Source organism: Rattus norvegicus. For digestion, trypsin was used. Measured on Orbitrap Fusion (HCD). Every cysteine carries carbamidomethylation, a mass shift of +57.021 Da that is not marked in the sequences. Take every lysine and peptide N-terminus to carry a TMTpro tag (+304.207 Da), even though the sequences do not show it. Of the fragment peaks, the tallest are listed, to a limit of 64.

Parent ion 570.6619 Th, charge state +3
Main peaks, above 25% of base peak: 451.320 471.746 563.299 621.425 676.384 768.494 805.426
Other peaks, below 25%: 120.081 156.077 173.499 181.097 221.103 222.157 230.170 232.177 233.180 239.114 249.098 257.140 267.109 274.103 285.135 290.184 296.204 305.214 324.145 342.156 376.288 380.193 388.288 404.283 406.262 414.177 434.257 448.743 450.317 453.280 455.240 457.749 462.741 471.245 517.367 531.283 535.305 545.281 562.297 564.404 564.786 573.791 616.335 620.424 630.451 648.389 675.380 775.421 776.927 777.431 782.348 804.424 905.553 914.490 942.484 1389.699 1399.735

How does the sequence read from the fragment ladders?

From precursor m/z 570.6619 and charge 3+, the neutral mass comes to 1708.964 Da.

y-ion series, C-terminus onward, starting at 19.018 (water plus a proton):
y1 451.320: +432.302 = K(+304.21)
y2 564.404: +113.084 = L/I
y3 621.425: +57.021 = G
y4 768.494: +147.069 = F
y5 905.553: +137.059 = H
Subtract the last y ion from the whole peptide (MH+): 804.42 = unidentified residues

b ladder as read from the N-terminus, with a proton (1.007) as the base:
b1 434.257: +433.250 = E with the terminal +304.21
b2 563.299: +129.042 = E
b3 676.384: +113.085 = L/I
b4 805.426: +129.042 = E
b5 942.484: +137.058 = H

Peptide matched to the spectrum: EEIEHFGIK, computed mass 1708.965 Da. The masses do not tell L from I, so that choice is not read from the ladders.

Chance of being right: 99%
Matched peaks: y1 at 451.32, y2 at 564.40, y3 at 621.43, y4 at 768.49, y5 at 905.55, y5++ at 453.28, b1 at 434.26, b2 at 563.30, b3 at 676.38, b4 at 805.43, b5 at 942.48, b5++ at 471.75, b6++ at 545.28, b7++ at 573.79, b5-H2O++ at 462.74, b7-H2O++ at 564.79, a1 at 406.26, a2 at 535.31, a3 at 648.39, a4 at 777.43, a5 at 914.49, int. EH-CO at 239.11, int. EH-H2O at 249.10, int. HF-CO at 257.14, int. EH at 267.11, int. HF at 285.14, int. HFG at 342.16, int. IEH at 380.19, int. EHF at 414.18, int. HFGI at 455.24, imm(F) at 120.08, whole tag at 305.21